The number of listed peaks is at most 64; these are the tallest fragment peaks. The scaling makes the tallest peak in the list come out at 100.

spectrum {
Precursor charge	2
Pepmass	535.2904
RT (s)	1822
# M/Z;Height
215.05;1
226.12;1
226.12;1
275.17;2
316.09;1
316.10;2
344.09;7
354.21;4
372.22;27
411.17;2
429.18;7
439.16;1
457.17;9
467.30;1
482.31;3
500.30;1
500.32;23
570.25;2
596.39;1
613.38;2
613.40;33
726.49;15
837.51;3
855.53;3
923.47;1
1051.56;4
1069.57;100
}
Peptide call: C[Pyro-carbamidomethyl]AEILKPGAK
How sure: 0.75
Neutral mass: 1068.566 Da
Fragment assignments:
| m/z | ion |
|---|---|
| 215.05 | b2 |
| 275.17 | y3 |
| 316.10 | a3 |
| 344.09 | b3 |
| 354.21 | y4-H2O |
| 372.22 | y4 |
| 429.18 | a4 |
| 439.16 | b4-H2O |
| 457.17 | b4 |
| 500.32 | y5 |
| 570.25 | b5 |
| 613.40 | y6 |
| 726.49 | y7 |
| 837.51 | y8-H2O |
| 855.53 | y8 |
| 923.47 | b9 |
| 1069.57 | parent |

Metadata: Species sampled: Caulobacter vibrioides NA1000. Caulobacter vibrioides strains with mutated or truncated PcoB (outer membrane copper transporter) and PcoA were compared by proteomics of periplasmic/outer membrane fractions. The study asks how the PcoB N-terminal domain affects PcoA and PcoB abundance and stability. Conditions of this sample: strain: NA1000; medium: PYE. Protein digestion was performed with trypsin. Instrument: timsTOF Pro.